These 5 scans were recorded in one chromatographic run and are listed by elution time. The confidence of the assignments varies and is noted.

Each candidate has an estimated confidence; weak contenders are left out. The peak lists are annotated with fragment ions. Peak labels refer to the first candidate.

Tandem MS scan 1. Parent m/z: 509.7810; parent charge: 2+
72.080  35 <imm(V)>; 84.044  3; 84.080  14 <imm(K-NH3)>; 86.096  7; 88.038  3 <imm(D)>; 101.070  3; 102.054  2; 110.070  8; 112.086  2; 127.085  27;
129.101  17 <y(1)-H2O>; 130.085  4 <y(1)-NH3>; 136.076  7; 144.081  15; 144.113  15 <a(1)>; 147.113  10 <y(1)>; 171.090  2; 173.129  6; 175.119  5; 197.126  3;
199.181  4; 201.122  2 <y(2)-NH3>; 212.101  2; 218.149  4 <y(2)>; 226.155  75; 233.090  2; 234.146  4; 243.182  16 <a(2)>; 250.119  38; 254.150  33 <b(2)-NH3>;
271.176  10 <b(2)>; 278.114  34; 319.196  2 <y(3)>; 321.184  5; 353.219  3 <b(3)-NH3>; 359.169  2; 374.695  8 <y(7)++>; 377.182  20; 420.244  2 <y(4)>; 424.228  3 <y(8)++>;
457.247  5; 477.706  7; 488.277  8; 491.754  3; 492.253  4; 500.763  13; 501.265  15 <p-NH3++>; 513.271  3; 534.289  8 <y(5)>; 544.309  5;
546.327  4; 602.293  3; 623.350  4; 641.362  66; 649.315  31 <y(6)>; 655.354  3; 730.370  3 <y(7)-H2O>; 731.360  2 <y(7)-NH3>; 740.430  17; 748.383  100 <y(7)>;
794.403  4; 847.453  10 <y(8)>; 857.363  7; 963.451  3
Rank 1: (+43.01)-KVVDNTTAK (0.90); else K(+43.01)VVDNTTAK (0.10)
The peaks do not settle the modification site.
Mods: carbamylation on the N-terminus; Calculated mass: 1017.5455 Da

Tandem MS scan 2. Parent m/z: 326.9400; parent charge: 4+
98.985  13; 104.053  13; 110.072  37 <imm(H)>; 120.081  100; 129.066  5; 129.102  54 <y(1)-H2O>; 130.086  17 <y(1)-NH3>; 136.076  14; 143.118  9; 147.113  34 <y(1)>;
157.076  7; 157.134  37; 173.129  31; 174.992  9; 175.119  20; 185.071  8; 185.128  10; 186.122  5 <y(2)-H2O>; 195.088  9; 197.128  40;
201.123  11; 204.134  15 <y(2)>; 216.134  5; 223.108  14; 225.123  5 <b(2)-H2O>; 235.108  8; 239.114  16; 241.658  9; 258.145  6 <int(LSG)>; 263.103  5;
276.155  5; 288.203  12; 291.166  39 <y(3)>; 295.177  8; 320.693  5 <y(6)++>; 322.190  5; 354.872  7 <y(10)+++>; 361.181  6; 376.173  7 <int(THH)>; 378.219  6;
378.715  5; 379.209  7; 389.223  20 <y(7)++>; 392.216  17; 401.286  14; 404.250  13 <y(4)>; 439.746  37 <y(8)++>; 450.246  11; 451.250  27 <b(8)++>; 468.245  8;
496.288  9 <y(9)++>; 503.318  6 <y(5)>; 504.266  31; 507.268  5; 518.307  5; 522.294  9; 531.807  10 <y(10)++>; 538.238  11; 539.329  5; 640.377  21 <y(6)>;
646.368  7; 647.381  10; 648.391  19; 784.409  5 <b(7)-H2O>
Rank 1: Q(+0.98)LAITHHVLSGK (0.80); else QLAITHHVLSGK picked at isotope +1 (0.20)
The extra dalton could be deamidation or an isotope peak.
Protein: UPF0696 protein C11orf68 (C11orf68, Q9H3H3)

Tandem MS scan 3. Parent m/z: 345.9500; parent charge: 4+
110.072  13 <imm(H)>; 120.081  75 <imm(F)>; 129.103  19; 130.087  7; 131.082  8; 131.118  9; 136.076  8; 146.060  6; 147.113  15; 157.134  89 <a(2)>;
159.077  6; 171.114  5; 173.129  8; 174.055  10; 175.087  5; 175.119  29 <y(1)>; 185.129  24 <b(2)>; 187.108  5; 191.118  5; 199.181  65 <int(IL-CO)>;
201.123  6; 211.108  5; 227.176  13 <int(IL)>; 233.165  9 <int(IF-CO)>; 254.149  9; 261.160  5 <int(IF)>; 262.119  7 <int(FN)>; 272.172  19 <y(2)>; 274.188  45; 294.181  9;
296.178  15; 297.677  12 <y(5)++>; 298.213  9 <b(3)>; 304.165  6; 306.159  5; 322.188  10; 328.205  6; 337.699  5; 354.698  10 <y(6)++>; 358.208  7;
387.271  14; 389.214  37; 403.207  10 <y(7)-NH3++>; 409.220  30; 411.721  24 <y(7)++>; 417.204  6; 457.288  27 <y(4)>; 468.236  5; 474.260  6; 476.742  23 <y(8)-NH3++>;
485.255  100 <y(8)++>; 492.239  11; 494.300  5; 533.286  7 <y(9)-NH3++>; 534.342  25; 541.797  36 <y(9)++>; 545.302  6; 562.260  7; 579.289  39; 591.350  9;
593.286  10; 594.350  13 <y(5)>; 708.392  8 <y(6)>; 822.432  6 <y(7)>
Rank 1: AILIFNNHGKPR picked at isotope +1 (0.90)
Mods: none; Calculated mass: 1378.7834 Da; Protein: AP-3 complex subunit sigma-1 (AP3S1, Q92572)

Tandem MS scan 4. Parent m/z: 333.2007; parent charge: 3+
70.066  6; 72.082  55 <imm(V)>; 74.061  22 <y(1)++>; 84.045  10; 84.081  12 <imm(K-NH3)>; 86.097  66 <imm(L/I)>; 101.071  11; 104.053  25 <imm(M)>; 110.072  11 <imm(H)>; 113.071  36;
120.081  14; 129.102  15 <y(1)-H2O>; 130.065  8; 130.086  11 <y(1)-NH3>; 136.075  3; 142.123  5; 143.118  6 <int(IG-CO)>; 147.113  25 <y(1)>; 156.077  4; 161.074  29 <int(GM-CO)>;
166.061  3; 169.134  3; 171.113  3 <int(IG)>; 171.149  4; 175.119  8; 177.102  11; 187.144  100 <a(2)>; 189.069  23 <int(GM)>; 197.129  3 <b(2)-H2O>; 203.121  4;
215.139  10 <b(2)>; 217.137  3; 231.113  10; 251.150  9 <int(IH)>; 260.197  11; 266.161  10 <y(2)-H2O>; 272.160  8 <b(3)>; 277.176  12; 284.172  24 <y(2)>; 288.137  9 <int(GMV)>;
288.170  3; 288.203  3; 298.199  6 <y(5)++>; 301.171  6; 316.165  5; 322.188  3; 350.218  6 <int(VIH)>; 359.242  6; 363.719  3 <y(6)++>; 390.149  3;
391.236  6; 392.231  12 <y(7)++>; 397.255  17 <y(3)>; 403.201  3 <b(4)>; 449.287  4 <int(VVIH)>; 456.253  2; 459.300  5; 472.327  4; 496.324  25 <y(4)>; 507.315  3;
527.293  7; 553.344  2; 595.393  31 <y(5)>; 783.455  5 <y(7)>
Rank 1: TIGMVVIHK (0.99)
Mods: none; Calculated mass: 996.5790 Da; Protein: N(4)-(beta-N-acetylglucosaminyl)-L-asparaginase (AGA, P20933)

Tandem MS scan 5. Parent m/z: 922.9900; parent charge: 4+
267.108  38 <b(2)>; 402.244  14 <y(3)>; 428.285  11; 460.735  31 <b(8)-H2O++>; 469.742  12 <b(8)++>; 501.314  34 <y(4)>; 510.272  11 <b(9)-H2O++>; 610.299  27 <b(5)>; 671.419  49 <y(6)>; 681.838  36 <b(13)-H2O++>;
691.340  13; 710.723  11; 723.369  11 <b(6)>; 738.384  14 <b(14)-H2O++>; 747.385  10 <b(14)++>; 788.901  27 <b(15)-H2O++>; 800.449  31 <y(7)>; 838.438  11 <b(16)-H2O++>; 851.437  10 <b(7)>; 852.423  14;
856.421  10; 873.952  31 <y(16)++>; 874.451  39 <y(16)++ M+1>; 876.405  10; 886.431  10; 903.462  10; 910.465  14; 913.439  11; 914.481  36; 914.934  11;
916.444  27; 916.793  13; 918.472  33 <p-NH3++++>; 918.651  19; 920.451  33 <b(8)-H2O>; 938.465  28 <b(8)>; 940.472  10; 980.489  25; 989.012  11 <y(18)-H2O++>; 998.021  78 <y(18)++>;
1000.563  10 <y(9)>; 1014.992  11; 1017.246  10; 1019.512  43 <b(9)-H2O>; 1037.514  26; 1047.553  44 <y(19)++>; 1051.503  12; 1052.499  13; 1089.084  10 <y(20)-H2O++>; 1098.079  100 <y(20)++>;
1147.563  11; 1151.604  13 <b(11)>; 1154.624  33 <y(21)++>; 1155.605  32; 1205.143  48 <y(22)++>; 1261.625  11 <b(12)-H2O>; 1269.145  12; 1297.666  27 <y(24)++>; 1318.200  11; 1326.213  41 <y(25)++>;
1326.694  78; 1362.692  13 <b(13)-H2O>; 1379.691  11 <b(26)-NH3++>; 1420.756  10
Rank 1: EHPFVLQSVGGQTLTVFTESSSDKLSLEGIVVQR picked at isotope +1 (0.90)
Mods: none; Calculated mass: 3686.9156 Da; Protein: General transcription factor IIF subunit 2 (GTF2F2, P13984)

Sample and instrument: The sample is from Homo sapiens. Sample conditions: material: glioblastoma cell line cells. Fragmentation type: HCD.